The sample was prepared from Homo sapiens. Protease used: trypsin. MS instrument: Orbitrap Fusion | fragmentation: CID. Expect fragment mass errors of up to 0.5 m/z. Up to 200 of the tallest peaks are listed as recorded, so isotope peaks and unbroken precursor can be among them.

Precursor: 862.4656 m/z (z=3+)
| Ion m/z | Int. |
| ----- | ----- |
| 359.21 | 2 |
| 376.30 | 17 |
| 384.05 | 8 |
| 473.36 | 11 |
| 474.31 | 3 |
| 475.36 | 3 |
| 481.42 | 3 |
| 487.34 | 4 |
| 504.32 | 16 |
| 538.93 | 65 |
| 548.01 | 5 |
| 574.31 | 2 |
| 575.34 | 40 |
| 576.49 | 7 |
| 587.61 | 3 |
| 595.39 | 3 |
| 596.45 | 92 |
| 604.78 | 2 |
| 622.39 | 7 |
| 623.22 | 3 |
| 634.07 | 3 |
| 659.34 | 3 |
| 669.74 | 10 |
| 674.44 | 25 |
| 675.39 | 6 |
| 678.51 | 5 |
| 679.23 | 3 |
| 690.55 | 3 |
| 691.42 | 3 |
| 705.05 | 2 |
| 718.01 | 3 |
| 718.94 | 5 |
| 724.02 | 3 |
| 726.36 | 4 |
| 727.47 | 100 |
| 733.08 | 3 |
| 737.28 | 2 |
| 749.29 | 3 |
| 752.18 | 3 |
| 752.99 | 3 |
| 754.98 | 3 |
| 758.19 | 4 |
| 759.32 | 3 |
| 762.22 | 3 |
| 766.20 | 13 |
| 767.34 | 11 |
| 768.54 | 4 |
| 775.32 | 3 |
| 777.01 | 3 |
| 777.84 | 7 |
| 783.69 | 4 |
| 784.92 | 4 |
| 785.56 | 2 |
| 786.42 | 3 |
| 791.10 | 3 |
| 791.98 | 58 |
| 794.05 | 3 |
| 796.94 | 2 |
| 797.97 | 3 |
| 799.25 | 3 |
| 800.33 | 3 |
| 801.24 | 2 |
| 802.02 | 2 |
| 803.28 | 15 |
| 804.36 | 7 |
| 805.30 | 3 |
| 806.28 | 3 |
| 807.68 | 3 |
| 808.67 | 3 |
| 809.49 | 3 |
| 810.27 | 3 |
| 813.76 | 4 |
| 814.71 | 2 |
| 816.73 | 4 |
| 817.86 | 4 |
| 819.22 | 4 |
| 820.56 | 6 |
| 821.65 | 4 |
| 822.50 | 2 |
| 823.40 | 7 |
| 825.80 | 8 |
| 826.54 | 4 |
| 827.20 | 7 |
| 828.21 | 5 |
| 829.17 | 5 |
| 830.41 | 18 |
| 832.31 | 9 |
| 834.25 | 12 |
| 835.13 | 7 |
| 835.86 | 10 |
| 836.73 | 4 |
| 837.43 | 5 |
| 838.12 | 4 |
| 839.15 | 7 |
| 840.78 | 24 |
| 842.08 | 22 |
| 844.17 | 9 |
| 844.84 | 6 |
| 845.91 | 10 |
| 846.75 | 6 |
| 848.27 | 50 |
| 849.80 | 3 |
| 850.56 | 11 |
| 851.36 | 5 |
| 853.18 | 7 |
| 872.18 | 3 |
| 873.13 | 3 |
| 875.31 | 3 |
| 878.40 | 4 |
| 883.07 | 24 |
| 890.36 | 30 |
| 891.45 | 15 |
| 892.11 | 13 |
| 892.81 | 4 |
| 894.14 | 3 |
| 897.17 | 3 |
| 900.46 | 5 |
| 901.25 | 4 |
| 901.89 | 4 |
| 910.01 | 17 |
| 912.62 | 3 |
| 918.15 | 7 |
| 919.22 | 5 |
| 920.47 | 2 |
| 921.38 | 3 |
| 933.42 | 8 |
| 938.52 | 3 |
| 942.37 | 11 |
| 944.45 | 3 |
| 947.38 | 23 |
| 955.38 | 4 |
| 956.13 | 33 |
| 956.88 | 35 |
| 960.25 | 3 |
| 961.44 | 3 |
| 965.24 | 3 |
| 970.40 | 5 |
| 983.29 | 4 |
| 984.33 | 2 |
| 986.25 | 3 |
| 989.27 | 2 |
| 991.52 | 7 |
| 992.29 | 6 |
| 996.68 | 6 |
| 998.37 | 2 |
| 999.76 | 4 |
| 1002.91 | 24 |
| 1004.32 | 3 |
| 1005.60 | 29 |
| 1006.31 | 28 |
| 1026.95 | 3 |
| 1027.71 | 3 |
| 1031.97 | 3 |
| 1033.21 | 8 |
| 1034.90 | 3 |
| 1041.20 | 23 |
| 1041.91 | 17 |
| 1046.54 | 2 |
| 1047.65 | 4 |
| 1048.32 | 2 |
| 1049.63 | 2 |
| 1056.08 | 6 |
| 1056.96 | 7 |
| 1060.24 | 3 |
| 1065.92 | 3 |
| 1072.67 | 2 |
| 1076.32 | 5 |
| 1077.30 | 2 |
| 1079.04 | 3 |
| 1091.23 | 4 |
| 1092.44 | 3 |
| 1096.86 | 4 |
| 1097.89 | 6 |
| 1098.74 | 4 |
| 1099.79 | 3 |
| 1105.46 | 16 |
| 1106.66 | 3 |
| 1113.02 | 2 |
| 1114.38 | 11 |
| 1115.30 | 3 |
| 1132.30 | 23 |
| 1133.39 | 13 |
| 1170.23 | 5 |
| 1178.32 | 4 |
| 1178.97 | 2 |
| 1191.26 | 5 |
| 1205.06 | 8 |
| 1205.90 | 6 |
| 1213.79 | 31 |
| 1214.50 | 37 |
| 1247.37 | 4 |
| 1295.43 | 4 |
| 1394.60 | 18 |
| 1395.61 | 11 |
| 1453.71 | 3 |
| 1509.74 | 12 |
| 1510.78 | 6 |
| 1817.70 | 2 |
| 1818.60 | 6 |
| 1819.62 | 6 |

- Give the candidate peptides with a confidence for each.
  1) (tmt)-C(cam)TK(tmt)LDDFDELSEVAQK(tmt) | 0.99

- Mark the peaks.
  b8^2 = 727.47, b6^2 = 596.45, b5^2 = 538.93, b9^2 = 791.98, b10^2 or b3 = 848.27, y3 = 575.34, b12^2 = 956.88, y6 = 890.36, b13^2 = 1006.31, y4 = 674.44, b11-H2O^2 = 883.07, y8 = 1132.30, b12-H2O^2 = 947.38, b3-H2O = 830.41, y10 = 1394.60, b14^2 = 1041.91, y1 = 376.30, b15^2 = 1105.46, y2 = 504.32, y5 = 803.28, y6 M+1 = 891.45, y8 M+1 = 1133.39, b11^2 = 892.11, y11 = 1509.74, y10 M+1 = 1395.61, b7^2 = 669.74, y3 M+1 = 576.49, y5 M+1 = 804.36, y11 M+1 = 1510.78, y4 M+1 = 675.39, b4 = 961.44, b8 = 1453.71

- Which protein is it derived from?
  Carboxypeptidase A2 (CPA2, P48052), residues 320 to 335.

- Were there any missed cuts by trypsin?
  1 (after K3).